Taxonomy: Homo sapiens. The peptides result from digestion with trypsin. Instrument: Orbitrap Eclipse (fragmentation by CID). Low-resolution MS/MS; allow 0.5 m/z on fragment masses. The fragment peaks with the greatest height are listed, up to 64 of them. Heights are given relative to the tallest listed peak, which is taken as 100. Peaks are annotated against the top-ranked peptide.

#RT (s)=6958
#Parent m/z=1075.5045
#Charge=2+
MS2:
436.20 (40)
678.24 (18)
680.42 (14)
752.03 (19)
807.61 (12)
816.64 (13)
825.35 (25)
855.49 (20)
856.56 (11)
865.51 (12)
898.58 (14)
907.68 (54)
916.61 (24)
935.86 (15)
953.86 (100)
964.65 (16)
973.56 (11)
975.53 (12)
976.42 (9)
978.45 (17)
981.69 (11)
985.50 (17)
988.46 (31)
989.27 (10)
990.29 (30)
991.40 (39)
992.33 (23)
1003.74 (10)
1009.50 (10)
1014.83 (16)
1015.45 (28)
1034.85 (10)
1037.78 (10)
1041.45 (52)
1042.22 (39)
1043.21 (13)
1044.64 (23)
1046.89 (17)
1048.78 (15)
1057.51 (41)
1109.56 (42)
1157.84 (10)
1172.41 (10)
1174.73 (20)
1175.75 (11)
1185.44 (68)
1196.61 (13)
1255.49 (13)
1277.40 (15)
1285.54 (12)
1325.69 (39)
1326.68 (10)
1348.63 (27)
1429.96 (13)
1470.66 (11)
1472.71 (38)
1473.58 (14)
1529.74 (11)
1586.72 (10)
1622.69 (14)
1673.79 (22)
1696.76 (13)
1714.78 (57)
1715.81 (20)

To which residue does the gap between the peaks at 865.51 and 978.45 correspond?
They sit 112.94 apart, and that matches leucine or isoleucine (L/I) (residue mass 113.08).

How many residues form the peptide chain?
18 residues.

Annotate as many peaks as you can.
b1 436.20, y8 678.24, b3 680.42, y9 825.35, b5 865.51, b6 978.45, y11 1041.45, b7 1109.56, y12 1172.41, b8 1196.61, y13 1285.54, b9 1325.69, b9 M+1 1326.68, y15 1470.66, b10 1472.71, b10 M+1 1473.58, b11 1529.74, b12 1586.72, b13 1673.79, y17-H2O 1696.76, y17 1714.78, y17 M+1 1715.81

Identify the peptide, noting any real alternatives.
(tmtpro)-MPFGQLMSEFGGSGTGGW
Assignment confidence: 99%

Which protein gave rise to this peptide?
Actin-related protein 2/3 complex subunit 1A (ARPC1A, Q92747), residues 189 to 206.

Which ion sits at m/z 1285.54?
The ion observed at m/z 1285.54 is y13. It represents the last 13 residues (LMSEFGGSGTGGW), charge 1+.

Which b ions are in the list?
b1, b3, b5, b6, b7, b8, b9, b10, b11, b12 and b13.

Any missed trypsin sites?
Missed cleavages: none.